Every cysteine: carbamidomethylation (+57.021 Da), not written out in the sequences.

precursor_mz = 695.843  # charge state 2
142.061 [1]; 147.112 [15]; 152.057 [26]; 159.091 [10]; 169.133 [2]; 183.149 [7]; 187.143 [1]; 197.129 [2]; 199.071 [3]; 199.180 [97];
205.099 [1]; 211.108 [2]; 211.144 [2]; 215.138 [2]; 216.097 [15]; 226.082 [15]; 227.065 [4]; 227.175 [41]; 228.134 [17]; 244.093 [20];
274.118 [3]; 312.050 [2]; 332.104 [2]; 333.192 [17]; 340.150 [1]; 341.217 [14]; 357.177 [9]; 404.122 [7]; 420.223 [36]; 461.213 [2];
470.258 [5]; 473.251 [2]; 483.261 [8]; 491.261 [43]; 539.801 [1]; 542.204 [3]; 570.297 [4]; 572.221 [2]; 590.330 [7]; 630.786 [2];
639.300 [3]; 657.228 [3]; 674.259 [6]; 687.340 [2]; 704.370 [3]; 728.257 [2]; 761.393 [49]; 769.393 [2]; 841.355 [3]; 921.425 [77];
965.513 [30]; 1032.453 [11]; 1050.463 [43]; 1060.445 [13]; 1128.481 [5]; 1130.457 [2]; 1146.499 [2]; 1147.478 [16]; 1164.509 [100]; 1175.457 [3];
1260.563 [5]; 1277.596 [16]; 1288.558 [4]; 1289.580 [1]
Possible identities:
- ILNECGNVASWK, 0.99
Theoretical neutral mass: 1389.6711 Da; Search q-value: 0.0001; Protein match: RRM domain-containing protein (rbm-25, H2L2D0); Residues: 66-77; Observed mass: 1389.671 Da
Matched peaks:
1164.509  y10
199.180  a2
921.425  y8
761.393  y7
491.261  y4
1050.463  y9
227.175  b2
420.223  y3
244.093  internal-NE
333.192  y2
228.134  internal-LN
1147.478  y10-NH3
1277.596  y11
216.097  internal-NE-CO
226.082  internal-NE-H2O
147.112  y1
341.217  b3
1032.453  y9-H2O
159.091  immonium W
357.177  internal-LNE
590.330  y5
404.122  internal-NEC
1260.563  y11-NH3
470.258  b4
704.370  y6
274.118  internal-SW
639.300  y11++
461.213  y8++
1146.499  y10-H2O
630.786  y11-NH3++
332.104  internal-CGN
473.251  y4-H2O

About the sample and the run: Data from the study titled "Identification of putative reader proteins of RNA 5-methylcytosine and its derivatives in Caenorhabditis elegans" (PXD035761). The sample under study is from Caenorhabditis elegans. Sample details: material: whole worm lysate, RNA bait pulldown; time: gravid adult; medium: NGM plates with E. coli HB101. The digest was prepared with trypsin. The instrument in this experiment was Q Exactive. Fragments with a clear isotope pattern were recalculated as singly charged ions.